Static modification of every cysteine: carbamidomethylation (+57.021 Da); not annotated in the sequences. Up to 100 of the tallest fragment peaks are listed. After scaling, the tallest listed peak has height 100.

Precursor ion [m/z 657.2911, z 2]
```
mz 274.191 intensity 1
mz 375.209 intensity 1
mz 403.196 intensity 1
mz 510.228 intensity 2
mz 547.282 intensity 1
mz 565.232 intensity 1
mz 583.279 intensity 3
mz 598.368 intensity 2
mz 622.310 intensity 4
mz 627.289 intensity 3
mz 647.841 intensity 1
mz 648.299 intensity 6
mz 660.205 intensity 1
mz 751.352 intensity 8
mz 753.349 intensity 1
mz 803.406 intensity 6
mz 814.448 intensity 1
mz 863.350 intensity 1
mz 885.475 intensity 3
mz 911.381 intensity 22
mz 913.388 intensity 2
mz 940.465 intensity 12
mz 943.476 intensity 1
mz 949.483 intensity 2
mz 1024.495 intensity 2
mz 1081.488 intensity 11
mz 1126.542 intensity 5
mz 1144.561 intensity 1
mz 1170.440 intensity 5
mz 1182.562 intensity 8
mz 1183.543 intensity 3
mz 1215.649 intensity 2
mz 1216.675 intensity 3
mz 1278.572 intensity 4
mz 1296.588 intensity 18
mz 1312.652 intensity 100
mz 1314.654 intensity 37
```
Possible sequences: {"MTGLCESDTTAK": "90%"}
Elemental formula: C51H88N14O22S2 | Bonds covered: 4 of 11 | Neutral mass: 1312.568 Da
Annotated peaks:
375.21,a4
403.20,b4
622.31,y6
751.35,y7
911.38,y8
1081.49,y10

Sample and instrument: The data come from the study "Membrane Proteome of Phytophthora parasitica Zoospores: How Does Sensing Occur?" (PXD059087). The sample originates from Phytophthora nicotianae. Sample details: material: zoospore flagella membrane fraction; time: zoospore stage; medium: V8 liquid medium, then 2% water agar for 7 days, zoospores released in water; extract: membrane-enriched (Mem-PER), SDS-PAGE gel band in-gel tryptic digest. Peptides were produced with trypsin as the protease. Analysis was carried out on timsTOF Pro.